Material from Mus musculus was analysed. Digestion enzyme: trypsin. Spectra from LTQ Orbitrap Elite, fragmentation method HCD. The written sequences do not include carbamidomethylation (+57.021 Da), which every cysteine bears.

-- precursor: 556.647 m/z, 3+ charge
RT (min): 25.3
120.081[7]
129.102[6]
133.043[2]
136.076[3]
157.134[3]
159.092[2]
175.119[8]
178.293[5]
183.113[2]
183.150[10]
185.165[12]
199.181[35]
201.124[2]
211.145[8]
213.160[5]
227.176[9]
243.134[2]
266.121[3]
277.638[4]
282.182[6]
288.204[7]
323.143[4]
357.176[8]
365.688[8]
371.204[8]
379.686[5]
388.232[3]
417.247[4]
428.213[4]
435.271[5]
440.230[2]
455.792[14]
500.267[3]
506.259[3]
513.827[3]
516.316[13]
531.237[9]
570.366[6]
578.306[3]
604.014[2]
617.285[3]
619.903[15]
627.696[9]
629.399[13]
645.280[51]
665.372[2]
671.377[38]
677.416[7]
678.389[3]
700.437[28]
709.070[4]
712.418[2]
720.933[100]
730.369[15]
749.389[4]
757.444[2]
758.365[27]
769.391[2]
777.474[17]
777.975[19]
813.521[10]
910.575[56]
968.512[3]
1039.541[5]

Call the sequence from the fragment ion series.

Since the precursor at m/z 556.647 has charge 3+, its neutral mass is 1666.919 Da.

y ions: C-terminus first, starting mass water plus a proton (19.018):
y1 175.119: +156.101 = R
y2 288.204: +113.085 = L/I
y3 417.247: +129.043 = E
y4 516.316: +99.069 = V
y5 629.399: +113.083 = L/I
y6 700.437: +71.038 = A
y7 813.521: +113.084 = L/I
y8 910.575: +97.054 = P
From the last y ion to the whole peptide (MH+): 757.35 = a gap, not read here

The b ladder begins at 1.007 (a proton) and is read from the N-terminus:
b 371.204: +370.197 = a gap, not read here
b 531.237: +160.033 = C(+57.02)
b 645.280: +114.043 = N
b 758.365: +113.085 = L/I
b 1039.541: +281.176 = a gap, not read here

Sequence with mass gaps: [370.197 Da]CNLPLALVELR. L is written for L/I.

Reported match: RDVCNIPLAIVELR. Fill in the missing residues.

RDV weighs 370.196, for the gap of 370.197.
Total: 1666.919 Da calculated, 1666.919 Da from the precursor.

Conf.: 0.99
Explained peaks: 175.12 y_1, 288.20 y_2, 417.25 y_3, 516.32 y_4, 629.40 y_5, 700.44 y_6, 813.52 y_7, 910.58 y_8, 455.79 y_8²⁺, 371.20 b_3, 531.24 b_4, 266.12 b_4²⁺, 645.28 b_5, 323.14 b_5²⁺, 758.37 b_6, 379.69 b_6²⁺, 428.21 b_7²⁺, 1039.54 b_9, 617.29 a_5, 730.37 a_6, 282.18 internal PLA, 133.04 immonium C(cam)